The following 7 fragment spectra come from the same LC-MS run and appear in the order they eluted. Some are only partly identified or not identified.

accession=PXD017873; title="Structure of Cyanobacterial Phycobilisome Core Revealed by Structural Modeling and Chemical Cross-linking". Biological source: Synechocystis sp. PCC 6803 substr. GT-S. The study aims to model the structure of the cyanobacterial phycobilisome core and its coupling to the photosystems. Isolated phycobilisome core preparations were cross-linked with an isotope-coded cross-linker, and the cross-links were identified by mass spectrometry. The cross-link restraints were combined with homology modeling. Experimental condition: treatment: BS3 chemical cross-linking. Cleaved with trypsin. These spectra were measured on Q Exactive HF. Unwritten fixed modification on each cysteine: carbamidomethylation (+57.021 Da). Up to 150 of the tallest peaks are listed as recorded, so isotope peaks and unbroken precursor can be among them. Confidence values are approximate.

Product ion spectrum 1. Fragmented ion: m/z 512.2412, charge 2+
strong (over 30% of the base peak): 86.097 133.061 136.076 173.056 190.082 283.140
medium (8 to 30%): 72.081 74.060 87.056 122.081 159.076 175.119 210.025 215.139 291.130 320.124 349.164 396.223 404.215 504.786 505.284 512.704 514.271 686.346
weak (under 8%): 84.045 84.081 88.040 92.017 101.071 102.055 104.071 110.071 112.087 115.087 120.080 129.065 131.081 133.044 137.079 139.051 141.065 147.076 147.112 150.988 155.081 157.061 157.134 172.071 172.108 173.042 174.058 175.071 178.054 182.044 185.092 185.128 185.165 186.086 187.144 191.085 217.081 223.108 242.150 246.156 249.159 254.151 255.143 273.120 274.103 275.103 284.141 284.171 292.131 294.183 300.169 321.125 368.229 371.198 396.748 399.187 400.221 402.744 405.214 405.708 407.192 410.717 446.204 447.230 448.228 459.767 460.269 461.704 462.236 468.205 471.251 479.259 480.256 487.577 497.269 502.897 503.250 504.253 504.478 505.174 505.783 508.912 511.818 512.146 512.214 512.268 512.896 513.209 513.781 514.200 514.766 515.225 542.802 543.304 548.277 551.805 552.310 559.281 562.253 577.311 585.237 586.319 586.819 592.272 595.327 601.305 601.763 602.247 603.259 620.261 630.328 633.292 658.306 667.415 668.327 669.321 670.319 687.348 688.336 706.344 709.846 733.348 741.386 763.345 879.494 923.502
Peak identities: nothing assigned
Rank 1: unidentified

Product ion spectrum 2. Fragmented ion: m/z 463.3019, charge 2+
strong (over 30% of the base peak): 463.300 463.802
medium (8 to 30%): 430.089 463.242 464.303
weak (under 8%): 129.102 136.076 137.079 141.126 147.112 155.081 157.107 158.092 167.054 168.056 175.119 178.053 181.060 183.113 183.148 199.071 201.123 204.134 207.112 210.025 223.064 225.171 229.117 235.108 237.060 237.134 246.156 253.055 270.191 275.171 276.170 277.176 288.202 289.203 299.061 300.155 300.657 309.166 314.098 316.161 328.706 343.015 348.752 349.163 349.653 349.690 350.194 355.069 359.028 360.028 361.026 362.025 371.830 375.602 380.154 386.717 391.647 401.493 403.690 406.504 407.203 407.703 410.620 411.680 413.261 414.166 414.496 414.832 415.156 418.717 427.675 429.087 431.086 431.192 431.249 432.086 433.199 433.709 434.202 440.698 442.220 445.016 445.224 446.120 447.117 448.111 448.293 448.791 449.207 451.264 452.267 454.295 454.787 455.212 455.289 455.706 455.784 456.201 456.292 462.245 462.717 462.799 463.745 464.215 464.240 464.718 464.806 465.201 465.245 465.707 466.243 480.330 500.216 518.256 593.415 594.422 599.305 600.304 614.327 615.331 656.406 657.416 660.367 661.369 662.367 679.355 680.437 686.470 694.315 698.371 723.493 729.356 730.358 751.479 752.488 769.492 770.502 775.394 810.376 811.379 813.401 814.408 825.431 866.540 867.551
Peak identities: 175.119 (y1 +R), 246.156 (y2 +A), 656.406 (y6), 328.706 (y6++), 769.492 (y7 +I), 270.191 (b2 +RI), 480.330 (b4 +PI), 593.415 (b5 +I), 680.437 (b6 +S), 751.479 (b7 +A), 157.107 (y1-H2O), 158.092 (y1-NH3), 316.161 (y3-NH3), 288.202 (b5-H2O++), 454.295 (parent-H2O++), 454.787 (parent-NH3++), 463.300 (parent++), 455.289 (parent-NH3++ M+1), 463.802 (parent++ M+1), 464.303 (parent++ M+2), 464.806 (parent++ M+3), 594.422 (b5 M+1), 752.488 (b7 M+1), 770.502 (y7 M+1)
Rank 1: RIPIISAR
How sure: strong
Next best: none in contention
Mods: none | Chemical formula: C41H76N14O10 | Error: +2.5 ppm | Bond coverage: 6 of 7 | Protein: Protein translocase subunit SecY (secY, P77964) | Protein positions: 243-250

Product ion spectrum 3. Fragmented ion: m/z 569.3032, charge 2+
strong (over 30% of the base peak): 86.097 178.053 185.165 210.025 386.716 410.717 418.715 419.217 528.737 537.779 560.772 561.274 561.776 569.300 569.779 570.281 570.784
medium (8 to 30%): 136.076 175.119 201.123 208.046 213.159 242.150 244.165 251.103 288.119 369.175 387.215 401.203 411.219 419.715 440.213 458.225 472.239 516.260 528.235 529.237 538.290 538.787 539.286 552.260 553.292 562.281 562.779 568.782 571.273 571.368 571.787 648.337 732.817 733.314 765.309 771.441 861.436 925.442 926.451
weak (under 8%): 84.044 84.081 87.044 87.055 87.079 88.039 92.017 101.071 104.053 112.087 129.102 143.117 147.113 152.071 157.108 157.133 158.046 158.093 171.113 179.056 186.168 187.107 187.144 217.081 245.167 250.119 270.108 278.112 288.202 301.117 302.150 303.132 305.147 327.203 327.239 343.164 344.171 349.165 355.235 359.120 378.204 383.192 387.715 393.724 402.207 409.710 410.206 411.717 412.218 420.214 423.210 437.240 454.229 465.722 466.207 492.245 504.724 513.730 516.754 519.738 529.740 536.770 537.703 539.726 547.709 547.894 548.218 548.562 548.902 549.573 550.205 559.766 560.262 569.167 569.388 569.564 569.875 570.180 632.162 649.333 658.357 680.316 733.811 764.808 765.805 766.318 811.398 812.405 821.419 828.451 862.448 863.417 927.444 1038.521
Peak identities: 147.113 (y1 +K), 244.165 (y2 +P), 648.337 (y6), 811.398 (y7 +Y), 925.442 (y8 +N), 1038.521 (y9 +L), 213.159 (b2 +VL), 327.203 (b3 +N), 129.102 (y1-H2O), 185.165 (a2), 569.300 (parent++), 84.081 (imm(K-NH3)), 86.097 (imm(L/I)), 87.055 (imm(N)), 104.053 (imm(M)), 136.076 (imm(Y)), 186.168 (a2 M+1), 245.167 (y2 M+1), 812.405 (y7 M+1), 926.451 (y8 M+1)
Rank 1: VLNYSM[Oxidation]GLPK
How sure: very strong
Next best: none in contention
Mods: oxidation on M6 | Chemical formula: C51H84N12O15S | Error: +1.6 ppm | Bond coverage: 6 of 9 | Protein: NAD(P)H-quinone oxidoreductase subunit M (ndhM, P74338) | Protein positions: 98-107

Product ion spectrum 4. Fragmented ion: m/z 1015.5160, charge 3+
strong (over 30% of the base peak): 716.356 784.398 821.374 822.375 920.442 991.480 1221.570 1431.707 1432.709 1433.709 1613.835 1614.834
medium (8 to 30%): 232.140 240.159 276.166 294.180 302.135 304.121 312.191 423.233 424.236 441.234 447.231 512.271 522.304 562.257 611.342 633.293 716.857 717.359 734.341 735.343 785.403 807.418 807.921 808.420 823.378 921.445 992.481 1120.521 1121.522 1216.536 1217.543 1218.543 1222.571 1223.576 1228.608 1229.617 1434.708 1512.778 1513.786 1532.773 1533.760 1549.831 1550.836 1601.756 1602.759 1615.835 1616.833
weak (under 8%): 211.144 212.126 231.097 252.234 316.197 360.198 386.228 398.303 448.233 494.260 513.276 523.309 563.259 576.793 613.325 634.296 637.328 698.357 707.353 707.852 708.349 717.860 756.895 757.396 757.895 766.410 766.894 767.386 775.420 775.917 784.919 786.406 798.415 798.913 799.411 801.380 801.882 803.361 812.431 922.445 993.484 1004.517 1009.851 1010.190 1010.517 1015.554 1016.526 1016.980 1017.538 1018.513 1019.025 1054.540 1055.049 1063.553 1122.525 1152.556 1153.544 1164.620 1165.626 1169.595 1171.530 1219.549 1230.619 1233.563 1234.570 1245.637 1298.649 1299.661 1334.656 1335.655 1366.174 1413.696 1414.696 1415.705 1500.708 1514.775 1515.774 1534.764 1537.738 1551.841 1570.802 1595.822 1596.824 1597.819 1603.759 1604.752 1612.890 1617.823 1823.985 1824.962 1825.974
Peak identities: nothing assigned
Rank 1: not identified

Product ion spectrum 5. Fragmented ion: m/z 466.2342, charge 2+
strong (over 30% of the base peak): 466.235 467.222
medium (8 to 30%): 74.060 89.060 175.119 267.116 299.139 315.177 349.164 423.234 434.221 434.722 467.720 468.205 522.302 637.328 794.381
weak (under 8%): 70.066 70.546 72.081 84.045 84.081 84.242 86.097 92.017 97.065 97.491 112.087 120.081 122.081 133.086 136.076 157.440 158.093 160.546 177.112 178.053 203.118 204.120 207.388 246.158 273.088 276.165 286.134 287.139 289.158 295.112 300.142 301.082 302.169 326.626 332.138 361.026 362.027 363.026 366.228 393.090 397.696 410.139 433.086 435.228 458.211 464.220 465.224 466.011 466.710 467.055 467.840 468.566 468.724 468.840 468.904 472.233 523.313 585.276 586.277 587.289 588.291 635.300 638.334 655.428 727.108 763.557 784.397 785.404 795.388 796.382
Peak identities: nothing assigned
Rank 1: no reliable match
A peptide near this m/z would explain some peaks: M[Oxidation]FDVFTR/2 at m/z 466.22, with 175.119 (y1), 276.165 (y2), 295.112 (b2), 410.139 (b3), 423.234 (y3), 522.302 (y4), 637.328 (y5), 784.397 (y6)

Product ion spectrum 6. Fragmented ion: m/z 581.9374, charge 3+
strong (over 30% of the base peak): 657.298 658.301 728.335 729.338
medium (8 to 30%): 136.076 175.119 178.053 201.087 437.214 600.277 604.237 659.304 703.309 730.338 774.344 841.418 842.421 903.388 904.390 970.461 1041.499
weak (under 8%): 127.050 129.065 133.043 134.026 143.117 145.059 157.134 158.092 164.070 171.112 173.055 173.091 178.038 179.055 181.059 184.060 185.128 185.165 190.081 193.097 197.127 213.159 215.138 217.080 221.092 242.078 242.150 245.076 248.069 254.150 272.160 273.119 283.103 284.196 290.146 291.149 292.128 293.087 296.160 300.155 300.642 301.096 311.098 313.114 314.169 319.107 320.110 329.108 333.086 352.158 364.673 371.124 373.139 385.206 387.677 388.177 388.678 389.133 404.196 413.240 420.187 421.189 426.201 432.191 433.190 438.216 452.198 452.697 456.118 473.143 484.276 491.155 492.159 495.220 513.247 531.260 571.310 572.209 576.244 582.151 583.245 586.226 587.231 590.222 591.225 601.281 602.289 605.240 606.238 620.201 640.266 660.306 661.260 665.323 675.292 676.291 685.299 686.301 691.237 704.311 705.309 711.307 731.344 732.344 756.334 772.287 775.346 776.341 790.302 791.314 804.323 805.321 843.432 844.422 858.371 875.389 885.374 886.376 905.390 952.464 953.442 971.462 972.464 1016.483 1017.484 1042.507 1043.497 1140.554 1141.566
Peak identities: 175.119 (y1 +R), 290.146 (y2 +D), 437.214 (y3 +F), 600.277 (y4 +Y), 300.642 (y4++), 657.298 (y5 +G), 728.335 (y6 +A), 364.673 (y6++), 841.418 (y7 +I), 970.461 (y8 +E), 1041.499 (y9 +A), 173.055 (b2 +GD), 333.086 (b3 +C), 491.155 (b5 +SA), 604.237 (b6 +I), 703.309 (b7 +V), 774.344 (b8 +A), 903.388 (b9 +E), 158.092 (y1-NH3), 273.119 (y2-NH3), 420.187 (y3-NH3), 292.128 (y4-NH3++), 640.266 (y5-NH3), 711.307 (y6-NH3), 953.442 (y8-NH3), 473.143 (b5-H2O), 586.226 (b6-H2O), 685.299 (b7-H2O), 756.334 (b8-H2O), 885.374 (b9-H2O), 145.059 (a2), 576.244 (a6), 875.389 (a9), 129.065 (AG internal), 143.117 (VA-CO internal), 157.134 (AI-CO internal), 171.112 (VA internal), 173.091 (AE-CO internal), 185.128 (AI internal), 185.165 (IV-CO internal), 193.097 (GY-CO internal), 201.087 (AE internal), 213.159 (IV internal), 221.092 (GY internal), 242.150 (IAG internal), 248.069 (CS internal), 254.150 (SAI-H2O internal), 272.160 (SAI internal), 284.196 (AIV internal), 296.160 (AEI-H2O internal), 300.155 (VAE internal), 301.096 (CSA-H2O internal), 314.169 (AEI internal), 319.107 (CSA internal), 385.206 (AEIA internal), 413.240 (IVAE internal), 432.191 (CSAI internal), 133.043 (imm(C(cam))), 136.076 (imm(Y)), 291.149 (y2 M+1), 320.110 (CSA internal M+1), 421.189 (y3-NH3 M+1), 438.216 (y3 M+1), 492.159 (b5 M+1), 587.231 (b6-H2O M+1), 601.281 (y4 M+1), 602.289 (y4 M+2), 605.240 (b6 M+1), 658.301 (y5 M+1), 659.304 (y5 M+2), 660.306 (y5 M+3), 686.301 (b7-H2O M+1), 704.311 (b7 M+1), 705.309 (b7 M+2), 729.338 (y6 M+1), 730.338 (y6 M+2), 731.344 (y6 M+3), 775.346 (b8 M+1), 842.421 (y7 M+1), 843.432 (y7 M+2), 886.376 (b9-H2O M+1), 904.390 (b9 M+1), 905.390 (b9 M+2), 971.462 (y8 M+1), 972.464 (y8 M+2), 1042.507 (y9 M+1)
Rank 1: GDCSAIVAEIAGYFDR
How sure: very strong
Next best: none in contention
Mods: only the fixed ones | Chemical formula: C75H114N20O26S | Error: -1.7 ppm | Bond coverage: 13 of 15 | Protein: C-phycocyanin beta subunit (cpcB, Q54714) | Protein positions: 151-166

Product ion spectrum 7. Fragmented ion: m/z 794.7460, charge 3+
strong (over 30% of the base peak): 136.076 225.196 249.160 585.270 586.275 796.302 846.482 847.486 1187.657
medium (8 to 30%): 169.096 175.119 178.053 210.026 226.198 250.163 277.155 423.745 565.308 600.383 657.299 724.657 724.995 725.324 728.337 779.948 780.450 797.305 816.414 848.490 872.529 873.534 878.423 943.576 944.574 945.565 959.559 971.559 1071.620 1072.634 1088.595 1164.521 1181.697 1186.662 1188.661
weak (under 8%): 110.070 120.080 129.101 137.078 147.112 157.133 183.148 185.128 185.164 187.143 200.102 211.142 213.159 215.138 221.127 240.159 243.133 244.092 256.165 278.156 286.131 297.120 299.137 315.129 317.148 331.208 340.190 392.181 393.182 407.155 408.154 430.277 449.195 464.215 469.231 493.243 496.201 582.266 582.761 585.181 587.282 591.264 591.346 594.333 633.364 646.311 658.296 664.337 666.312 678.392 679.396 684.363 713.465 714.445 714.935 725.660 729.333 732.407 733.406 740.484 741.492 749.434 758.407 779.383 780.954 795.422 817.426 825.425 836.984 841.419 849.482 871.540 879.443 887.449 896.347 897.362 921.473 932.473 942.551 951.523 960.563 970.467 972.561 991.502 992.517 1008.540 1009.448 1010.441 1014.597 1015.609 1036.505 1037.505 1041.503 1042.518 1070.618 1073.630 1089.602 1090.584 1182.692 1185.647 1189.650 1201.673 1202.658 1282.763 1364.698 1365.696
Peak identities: 175.119 (y1 +R), 565.308 (y5), 678.392 (y6 +I), 749.434 (y7 +A), 846.482 (y8 +P), 423.745 (y8++), 959.559 (y9 +I), 1088.595 (y10 +E), 185.128 (b2 +LA), 256.165 (b3 +A), 1009.448 (b9), 732.407 (y7-NH3), 942.551 (y9-NH3), 157.133 (a2), 120.080 (imm(F)), 136.076 (imm(Y)), 137.078 (imm(Y) M+1), 679.396 (y6 M+1), 733.406 (y7-NH3 M+1), 847.486 (y8 M+1), 848.490 (y8 M+2), 960.563 (y9 M+1), 1089.602 (y10 M+1)
Rank 1: LAACFMDSLATLEIPAIGYGIR
How sure: very strong
Next best: none in contention
Mods: only the fixed ones | Chemical formula: C107H172N26O31S2 | Error: +1.6 ppm | Bond coverage: 10 of 21 | Protein: Glycogen phosphorylase (glgP, P73511) | Protein positions: 141-162